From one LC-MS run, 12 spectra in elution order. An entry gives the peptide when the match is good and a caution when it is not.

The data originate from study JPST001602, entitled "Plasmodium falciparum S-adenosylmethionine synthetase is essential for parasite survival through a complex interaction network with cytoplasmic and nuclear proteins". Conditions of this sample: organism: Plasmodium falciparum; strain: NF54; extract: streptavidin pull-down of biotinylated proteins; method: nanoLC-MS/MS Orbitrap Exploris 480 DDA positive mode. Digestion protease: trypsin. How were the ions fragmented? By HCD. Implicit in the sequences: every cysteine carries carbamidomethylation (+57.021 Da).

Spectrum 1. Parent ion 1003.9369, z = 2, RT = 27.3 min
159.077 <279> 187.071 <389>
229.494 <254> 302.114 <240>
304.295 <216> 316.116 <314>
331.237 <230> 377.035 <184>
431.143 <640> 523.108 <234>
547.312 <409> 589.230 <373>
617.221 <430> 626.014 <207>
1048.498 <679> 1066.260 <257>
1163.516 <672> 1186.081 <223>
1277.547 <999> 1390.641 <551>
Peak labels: y3 = 331.24, y5 = 547.31, y10 = 1048.50, y11 = 1163.52, y12 = 1277.55, y13 = 1390.64, b2 = 187.07, b3 = 316.12, b4 = 431.14, b5 = 617.22, a2 = 159.08, a5 = 589.23, internal-DW = 302.11
Proposed peptides:
#1 DAEDWLNN(+0.98)NSNADSEALK (prob. 85%)
Molecular formula: C82H123N23O36 | Share of listed intensity explained: 80% | Backbone bonds with an ion: 9 of 17

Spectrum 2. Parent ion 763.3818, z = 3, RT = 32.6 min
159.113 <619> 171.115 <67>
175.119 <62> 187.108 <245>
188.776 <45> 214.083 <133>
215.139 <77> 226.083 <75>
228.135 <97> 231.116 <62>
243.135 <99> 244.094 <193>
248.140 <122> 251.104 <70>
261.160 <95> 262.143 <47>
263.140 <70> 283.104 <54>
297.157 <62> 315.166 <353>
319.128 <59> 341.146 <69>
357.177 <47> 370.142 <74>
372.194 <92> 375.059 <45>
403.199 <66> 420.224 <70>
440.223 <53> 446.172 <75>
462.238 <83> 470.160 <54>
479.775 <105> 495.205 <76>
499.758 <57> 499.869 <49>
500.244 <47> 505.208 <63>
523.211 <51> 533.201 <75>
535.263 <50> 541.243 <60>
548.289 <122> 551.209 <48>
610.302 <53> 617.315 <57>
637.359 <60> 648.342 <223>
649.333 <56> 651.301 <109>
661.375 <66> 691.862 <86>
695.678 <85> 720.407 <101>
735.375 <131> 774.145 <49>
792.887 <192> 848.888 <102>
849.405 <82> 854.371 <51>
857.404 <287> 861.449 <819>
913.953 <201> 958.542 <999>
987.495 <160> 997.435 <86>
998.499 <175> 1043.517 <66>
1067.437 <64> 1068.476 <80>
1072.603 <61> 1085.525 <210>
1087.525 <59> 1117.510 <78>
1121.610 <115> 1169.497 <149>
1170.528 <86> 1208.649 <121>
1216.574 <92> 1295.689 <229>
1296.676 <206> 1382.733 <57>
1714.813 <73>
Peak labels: y4 = 495.21, y5 = 651.30, y7 = 861.45, y8 = 998.50, y8 2+ = 499.76, y9 = 1085.53, y11 = 1295.69, y11 2+ = 648.34, y12 = 1382.73, y12 2+ = 691.86, y13 2+ = 735.38, y14 2+ = 792.89, y15 2+ = 857.40, y16 2+ = 913.95, y17 2+ = 987.50, b2 = 187.11, b3 = 315.17, b4 = 462.24, y2-H2O = 251.10, y15-NH3 2+ = 848.89, b3-H2O = 297.16, a2 = 159.11, internal-LE-CO = 215.14, internal-VQ = 228.14, internal-LE = 243.14, internal-FL = 261.16
Proposed peptides:
#1 SVQFLEDSSPLSHPIRPESY (prob. 99%)
Molecular formula: C102H154N26O34 | Share of listed intensity explained: 48% | Backbone bonds with an ion: 13 of 19 | Specificity: one end was not made by the enzyme

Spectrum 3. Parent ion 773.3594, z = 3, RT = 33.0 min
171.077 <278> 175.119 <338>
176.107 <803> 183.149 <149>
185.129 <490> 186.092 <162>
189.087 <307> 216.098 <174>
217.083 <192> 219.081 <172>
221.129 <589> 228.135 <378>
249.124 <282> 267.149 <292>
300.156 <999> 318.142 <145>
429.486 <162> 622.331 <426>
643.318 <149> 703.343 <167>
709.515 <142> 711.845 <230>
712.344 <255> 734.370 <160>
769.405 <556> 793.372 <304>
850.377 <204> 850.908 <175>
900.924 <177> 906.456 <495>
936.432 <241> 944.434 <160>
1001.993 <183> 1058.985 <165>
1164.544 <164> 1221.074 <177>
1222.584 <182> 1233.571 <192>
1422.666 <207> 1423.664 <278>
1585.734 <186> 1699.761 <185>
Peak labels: y1 = 175.12, y5 = 622.33, y6 = 769.41, y7 = 906.46, y12 = 1422.67, y12 2+ = 711.85, y13 = 1585.73, y13 2+ = 793.37, y14 = 1699.76, y15 2+ = 900.92, y16 2+ = 944.43, b2 = 185.13, b3 = 300.16, internal-ST-H2O = 171.08, internal-ST = 189.09, internal-TN = 216.10, internal-MS = 219.08, y12 2+ iso1 = 712.34, y12 iso1 = 1423.66
Proposed peptides:
#1 AIDMSTNYNSDSLHFSNVFR (prob. 99%)
Molecular formula: C100H148N28O34S | Share of listed intensity explained: 53% | Backbone bonds with an ion: 11 of 19 | Specificity: one end was not made by the enzyme

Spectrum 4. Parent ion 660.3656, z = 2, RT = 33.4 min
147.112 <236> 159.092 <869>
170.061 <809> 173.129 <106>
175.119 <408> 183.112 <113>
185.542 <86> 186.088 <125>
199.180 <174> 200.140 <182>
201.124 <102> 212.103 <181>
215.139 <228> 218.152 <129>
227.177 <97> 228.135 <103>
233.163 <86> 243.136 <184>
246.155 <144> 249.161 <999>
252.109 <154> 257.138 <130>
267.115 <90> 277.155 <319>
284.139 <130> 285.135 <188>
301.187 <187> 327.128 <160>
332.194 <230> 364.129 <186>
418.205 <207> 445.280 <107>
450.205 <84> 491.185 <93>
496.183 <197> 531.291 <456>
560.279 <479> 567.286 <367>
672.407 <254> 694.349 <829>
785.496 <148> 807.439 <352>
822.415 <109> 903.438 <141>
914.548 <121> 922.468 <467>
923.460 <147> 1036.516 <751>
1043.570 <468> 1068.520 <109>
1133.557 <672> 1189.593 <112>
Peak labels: y1 = 147.11, y2 = 218.15, y3 = 332.19, y4 = 445.28, y6 = 672.41, y7 = 785.50, y8 = 914.55, y9 = 1043.57, b2 = 277.16, y2-H2O = 200.14, y2-NH3 = 201.12, a2 = 249.16
Proposed peptides:
#1 YLEEINLLNAK (prob. 99%)
Molecular formula: C60H98N14O19 | Share of listed intensity explained: 24% | Backbone bonds with an ion: 8 of 10 | Specificity: one end was not made by the enzyme

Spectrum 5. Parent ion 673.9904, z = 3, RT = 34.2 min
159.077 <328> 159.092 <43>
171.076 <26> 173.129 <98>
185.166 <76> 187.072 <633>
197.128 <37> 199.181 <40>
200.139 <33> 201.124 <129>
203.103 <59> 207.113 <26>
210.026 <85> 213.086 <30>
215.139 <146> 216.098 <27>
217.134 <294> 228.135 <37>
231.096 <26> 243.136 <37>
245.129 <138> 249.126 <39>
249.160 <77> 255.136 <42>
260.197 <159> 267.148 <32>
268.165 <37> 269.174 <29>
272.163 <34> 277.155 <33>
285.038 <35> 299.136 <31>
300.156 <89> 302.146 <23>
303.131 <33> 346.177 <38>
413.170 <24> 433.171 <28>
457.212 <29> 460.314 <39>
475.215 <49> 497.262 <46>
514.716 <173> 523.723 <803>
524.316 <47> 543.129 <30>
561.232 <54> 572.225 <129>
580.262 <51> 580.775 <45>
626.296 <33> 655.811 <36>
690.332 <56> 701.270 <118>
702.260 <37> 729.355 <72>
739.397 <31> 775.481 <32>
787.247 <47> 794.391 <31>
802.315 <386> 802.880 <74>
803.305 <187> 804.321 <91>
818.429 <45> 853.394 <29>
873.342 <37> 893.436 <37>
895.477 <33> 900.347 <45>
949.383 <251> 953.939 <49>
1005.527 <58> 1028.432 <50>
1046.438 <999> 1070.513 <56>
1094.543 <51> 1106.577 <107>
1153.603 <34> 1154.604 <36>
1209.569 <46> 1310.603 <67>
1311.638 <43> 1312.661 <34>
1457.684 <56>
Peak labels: y2 = 260.20, y6 = 690.33, y7 = 818.43, y9 = 1094.54, y10 = 1209.57, y11 = 1310.60, y11 2+ = 655.81, y12 = 1457.68, y12 2+ = 729.36, y13 2+ = 802.88, y14 2+ = 853.39, y16 2+ = 953.94, b2 = 201.12, a2 = 173.13
Proposed peptides:
#1 ISNTFFTDFEKGEEDLK (prob. 90%)
Molecular formula: C91H134N20O32 | Share of listed intensity explained: 12% | Backbone bonds with an ion: 11 of 16 | Specificity: one end was not made by the enzyme

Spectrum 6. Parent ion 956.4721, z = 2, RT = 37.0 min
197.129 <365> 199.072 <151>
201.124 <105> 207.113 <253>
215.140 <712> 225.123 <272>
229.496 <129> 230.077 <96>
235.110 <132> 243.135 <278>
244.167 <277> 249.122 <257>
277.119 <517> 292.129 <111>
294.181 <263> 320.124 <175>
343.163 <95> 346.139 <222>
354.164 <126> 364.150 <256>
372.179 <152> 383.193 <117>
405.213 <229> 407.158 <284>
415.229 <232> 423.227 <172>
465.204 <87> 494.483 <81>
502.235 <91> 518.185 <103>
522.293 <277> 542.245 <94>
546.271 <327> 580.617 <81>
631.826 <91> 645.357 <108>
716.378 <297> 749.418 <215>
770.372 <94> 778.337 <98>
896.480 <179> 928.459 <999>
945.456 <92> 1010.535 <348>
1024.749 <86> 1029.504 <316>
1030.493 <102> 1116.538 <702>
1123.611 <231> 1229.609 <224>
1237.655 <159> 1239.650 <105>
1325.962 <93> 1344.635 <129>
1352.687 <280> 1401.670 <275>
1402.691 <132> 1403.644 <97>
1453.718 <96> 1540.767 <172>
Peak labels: y2 = 294.18, y3 = 423.23, y4 = 522.29, y6 = 749.42, y7 = 896.48, y8 = 1010.54, y9 = 1123.61, y10 = 1237.66, y11 = 1352.69, y12 = 1453.72, y13 = 1540.77, b2 = 243.14, b3 = 372.18, y3-H2O = 405.21, b2-H2O = 225.12, b3-H2O = 354.16, b5-H2O = 542.25, a2 = 215.14, internal-N(+0.98)NL = 343.16
Proposed peptides:
#1 EIESTN(+0.98)NLNFNIVEFK (prob. 95%)
#2 EIESTNN(+0.98)LNFNIVEFK (prob. 5%)
These differ only in where the modification sits.
Molecular formula: C85H130N20O30 | Share of listed intensity explained: 34% | Backbone bonds with an ion: 12 of 15

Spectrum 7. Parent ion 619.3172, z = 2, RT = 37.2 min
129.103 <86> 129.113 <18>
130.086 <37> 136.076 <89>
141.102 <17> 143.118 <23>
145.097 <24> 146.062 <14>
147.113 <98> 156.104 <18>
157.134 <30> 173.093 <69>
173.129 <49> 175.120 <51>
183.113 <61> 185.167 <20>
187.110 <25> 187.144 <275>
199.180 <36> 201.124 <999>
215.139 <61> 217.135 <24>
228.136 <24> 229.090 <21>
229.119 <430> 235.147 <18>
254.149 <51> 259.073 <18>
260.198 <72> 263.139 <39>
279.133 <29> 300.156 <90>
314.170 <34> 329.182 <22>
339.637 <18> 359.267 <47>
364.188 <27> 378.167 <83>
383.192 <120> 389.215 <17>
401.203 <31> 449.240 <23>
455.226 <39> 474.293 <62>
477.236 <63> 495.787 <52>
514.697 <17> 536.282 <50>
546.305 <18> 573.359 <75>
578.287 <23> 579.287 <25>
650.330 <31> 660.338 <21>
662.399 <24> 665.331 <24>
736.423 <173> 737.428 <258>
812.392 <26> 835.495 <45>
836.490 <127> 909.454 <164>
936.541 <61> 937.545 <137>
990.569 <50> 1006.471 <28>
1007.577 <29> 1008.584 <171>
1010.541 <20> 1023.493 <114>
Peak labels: y1 = 175.12, y3 = 389.22, y4 = 536.28, y5 = 665.33, y6 = 812.39, y7 = 909.45, y7 2+ = 455.23, y8 = 1023.49, b2 = 215.14, b3 = 329.18, y8-NH3 = 1006.47, a2 = 187.14, immonium R = 129.11
Proposed peptides:
#1 TINPFEFVDR (prob. 95%)
Molecular formula: C57H84N14O17 | Share of listed intensity explained: 17% | Backbone bonds with an ion: 7 of 9 | Specificity: one end was not made by the enzyme

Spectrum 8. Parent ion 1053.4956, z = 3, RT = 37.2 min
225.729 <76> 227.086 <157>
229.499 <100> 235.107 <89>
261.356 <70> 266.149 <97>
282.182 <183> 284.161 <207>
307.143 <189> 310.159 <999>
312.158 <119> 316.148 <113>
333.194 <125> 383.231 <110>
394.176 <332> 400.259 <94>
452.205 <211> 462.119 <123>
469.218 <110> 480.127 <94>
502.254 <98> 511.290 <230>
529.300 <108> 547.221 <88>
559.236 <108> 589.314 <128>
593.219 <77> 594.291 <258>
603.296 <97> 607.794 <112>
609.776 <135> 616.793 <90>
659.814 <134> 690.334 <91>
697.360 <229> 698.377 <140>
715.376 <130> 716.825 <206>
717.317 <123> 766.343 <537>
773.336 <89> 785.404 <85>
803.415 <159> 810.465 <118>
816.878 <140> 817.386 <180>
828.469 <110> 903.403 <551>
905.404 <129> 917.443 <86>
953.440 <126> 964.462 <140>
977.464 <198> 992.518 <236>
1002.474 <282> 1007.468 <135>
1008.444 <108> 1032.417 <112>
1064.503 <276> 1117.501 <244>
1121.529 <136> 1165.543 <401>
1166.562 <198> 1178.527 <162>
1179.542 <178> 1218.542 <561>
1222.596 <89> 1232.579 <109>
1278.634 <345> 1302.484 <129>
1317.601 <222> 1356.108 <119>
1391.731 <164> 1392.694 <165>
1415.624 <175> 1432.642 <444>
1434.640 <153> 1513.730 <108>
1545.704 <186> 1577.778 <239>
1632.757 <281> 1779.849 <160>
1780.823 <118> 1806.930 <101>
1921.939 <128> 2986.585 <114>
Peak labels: y2 = 307.14, y3 = 394.18, y5 = 594.29, y7 = 766.34, y8 = 903.40, y8 2+ = 452.21, y9 = 1002.47, y10 = 1117.50, y11 = 1218.54, y11 2+ = 609.78, y12 = 1317.60, y13 = 1432.64, y13 2+ = 716.83, y14 = 1545.70, y15 = 1632.76, y15 2+ = 816.88, y16 = 1779.85, y18 2+ = 1007.47, y19 2+ = 1064.50, y20 2+ = 1121.53, y21 2+ = 1178.53, b5 = 803.42, b6 = 917.44, b9 = 1232.58, b9 2+ = 616.79, b10 2+ = 690.33, y13-NH3 = 1415.62, b3-H2O = 284.16, b5-H2O = 785.40, b9-H2O 2+ = 607.79, internal-SF = 235.11, internal-SID = 316.15, internal-FK(+226.08) = 502.25, internal-TFK(+226.08) = 603.30, y15 2+ iso1 = 817.39
Proposed peptides:
#1 LSTFK(+226.08)NNNSFFSIDVTDVHGDSISCK (prob. 90%)
Molecular formula: C137H208N36O46S2 | Share of listed intensity explained: 48% | Backbone bonds with an ion: 18 of 25

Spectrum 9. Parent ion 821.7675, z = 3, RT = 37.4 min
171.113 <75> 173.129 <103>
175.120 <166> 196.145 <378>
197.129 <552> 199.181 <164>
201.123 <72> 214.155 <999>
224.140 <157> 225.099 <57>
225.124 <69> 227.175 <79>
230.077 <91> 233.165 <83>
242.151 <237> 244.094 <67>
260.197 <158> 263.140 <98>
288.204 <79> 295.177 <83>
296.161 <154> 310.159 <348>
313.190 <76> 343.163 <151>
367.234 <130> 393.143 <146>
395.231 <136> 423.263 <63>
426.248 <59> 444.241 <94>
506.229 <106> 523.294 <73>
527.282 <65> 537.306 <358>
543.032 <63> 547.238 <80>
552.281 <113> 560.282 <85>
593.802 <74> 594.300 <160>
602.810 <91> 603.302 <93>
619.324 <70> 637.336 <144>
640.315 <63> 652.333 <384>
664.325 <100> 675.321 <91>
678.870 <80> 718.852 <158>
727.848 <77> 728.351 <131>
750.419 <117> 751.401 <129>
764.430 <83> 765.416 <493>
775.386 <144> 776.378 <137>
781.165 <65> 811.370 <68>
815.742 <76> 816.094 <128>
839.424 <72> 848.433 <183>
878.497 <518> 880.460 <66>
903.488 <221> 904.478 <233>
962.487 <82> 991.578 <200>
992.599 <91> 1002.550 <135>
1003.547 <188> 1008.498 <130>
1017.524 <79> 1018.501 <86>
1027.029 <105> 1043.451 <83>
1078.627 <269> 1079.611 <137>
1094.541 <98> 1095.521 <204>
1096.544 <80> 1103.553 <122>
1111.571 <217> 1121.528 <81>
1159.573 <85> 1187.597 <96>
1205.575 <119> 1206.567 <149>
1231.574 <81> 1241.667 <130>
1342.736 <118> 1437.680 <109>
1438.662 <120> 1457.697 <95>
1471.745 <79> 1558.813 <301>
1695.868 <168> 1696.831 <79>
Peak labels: y2 = 260.20, y3 = 423.26, y4 = 537.31, y5 = 652.33, y6 = 765.42, y7 = 878.50, y8 = 991.58, y9 = 1078.63, y10 = 1241.67, y11 = 1342.74, y12 = 1471.75, y13 = 1558.81, y14 = 1695.87, y14 2+ = 848.43, y19 2+ = 1111.57, b2 = 242.15, b3 = 313.19, y14-H2O 2+ = 839.42, y17-H2O 2+ = 1017.52, b2-H2O = 224.14, b2-NH3 = 225.12, b3-H2O = 295.18, b3-NH3 = 296.16, b4-NH3 = 395.23, b5-H2O = 523.29, b6-H2O = 637.34, b7-H2O = 750.42, b7-NH3 = 751.40, b8-H2O 2+ = 444.24, b10-H2O = 1103.55, b10-H2O 2+ = 552.28, b11-NH3 = 1205.58, b11-H2O 2+ = 602.81, b11-NH3 2+ = 603.30, b13-H2O 2+ = 727.85, b13-NH3 2+ = 728.35, a2 = 214.16, p-NH3 3+ = 816.09, internal-AV = 171.11, internal-SL-CO = 173.13, internal-LL-CO = 199.18, internal-SL = 201.12, internal-HS = 225.10, internal-LL = 227.18, internal-DN = 230.08, internal-EN = 244.09, internal-VEN = 343.16, internal-DNY = 393.14, internal-IDNY = 506.23
Proposed peptides:
#1 QIAVENIHSETYSLLIDNYIK (prob. 99%)
Molecular formula: C111H175N27O36 | Share of listed intensity explained: 56% | Backbone bonds with an ion: 15 of 20 | Specificity: one end was not made by the enzyme

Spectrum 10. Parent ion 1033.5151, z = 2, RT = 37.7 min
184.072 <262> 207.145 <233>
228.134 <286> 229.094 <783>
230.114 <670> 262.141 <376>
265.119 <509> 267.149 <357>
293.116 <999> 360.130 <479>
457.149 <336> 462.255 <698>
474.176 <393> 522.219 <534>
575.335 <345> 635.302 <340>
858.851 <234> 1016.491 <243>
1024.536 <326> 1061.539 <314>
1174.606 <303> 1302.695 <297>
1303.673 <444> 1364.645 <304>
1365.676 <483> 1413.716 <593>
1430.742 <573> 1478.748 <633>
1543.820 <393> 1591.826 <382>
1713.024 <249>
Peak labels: y2 = 262.14, y4 = 462.26, y5 = 575.34, y9 = 1061.54, y10 = 1174.61, y11 = 1302.70, y12 = 1430.74, y13 = 1543.82, b2 = 293.12, b4 = 522.22, b5 = 635.30, y12-NH3 = 1413.72, a2 = 265.12, internal-TQ = 230.11
Proposed peptides:
#1 YETQIQQIDEEIISIDK selected as M+1 (prob. 90%)
Molecular formula: C90H145N21O34 | Share of listed intensity explained: 52% | Backbone bonds with an ion: 9 of 16

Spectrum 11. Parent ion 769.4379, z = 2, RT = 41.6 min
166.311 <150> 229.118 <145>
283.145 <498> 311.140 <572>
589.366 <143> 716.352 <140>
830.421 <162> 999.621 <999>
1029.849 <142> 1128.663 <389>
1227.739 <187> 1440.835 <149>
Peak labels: y5 = 589.37, y9 = 999.62, y10 = 1128.66, y11 = 1227.74, b2 = 311.14, a2 = 283.15, internal-VE = 229.12
Proposed peptides:
#1 YFVEPSLITIVTR (prob. 90%)
Molecular formula: C73H116N16O20 | Share of listed intensity explained: 80% | Backbone bonds with an ion: 4 of 12 | Specificity: one end was not made by the enzyme

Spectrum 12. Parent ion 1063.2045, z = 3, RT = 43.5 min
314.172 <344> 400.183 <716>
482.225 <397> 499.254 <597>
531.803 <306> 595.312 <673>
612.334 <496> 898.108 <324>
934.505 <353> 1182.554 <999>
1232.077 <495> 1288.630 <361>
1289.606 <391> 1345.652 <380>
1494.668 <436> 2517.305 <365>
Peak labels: y8 = 934.51, y21 2+ = 1182.55, y23 2+ = 1288.63, b4 = 400.18, b5 = 499.25, b6 = 612.33, b5-NH3 = 482.23, b6-NH3 = 595.31, internal-VDV = 314.17
Proposed peptides:
#1 ANVDVIIVN(+0.98)GAISDIAQHFCDTNNIMTLK (prob. 40%)